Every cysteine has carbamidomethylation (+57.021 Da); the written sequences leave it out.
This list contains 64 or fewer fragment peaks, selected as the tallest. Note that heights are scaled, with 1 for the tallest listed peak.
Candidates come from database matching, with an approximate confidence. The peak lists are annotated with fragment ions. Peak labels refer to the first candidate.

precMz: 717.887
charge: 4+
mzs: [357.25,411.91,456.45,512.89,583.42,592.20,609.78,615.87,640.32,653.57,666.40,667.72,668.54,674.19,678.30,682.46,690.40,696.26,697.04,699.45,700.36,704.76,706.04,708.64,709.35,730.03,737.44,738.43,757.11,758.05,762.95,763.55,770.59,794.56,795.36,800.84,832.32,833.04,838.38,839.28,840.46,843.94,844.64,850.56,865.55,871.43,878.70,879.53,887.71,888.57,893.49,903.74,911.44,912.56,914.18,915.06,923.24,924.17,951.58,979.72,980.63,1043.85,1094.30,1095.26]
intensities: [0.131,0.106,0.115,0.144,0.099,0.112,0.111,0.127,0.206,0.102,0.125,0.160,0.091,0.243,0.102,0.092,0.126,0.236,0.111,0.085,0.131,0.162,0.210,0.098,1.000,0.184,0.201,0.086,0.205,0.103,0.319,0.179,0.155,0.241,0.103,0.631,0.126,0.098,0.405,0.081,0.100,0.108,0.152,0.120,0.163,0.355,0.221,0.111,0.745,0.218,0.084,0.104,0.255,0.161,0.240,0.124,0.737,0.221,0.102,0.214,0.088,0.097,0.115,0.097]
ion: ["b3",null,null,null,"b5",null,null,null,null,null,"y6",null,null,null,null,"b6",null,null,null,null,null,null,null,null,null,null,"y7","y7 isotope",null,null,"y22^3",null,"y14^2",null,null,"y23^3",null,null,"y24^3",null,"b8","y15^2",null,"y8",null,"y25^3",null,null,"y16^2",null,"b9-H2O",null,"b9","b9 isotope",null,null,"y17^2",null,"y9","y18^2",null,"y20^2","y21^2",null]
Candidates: {"CPVLLVTGALASFNHTVHTLAGFMLAK": "99%"}
Calculated monoisotopic mass: 2867.5190 Da
Intensity explained: 44%
Observed mass: 2867.519 Da
Residues the ladder does not order: C1-P2, N14-H18, G22-K27

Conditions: organism=Magallana gigas. Conditions of this sample: material: gill mitochondria; extract: phosphoprotein-enriched mitochondrial proteins. The protease here was trypsin. MS2 resolution: low (0.5 m/z tolerance).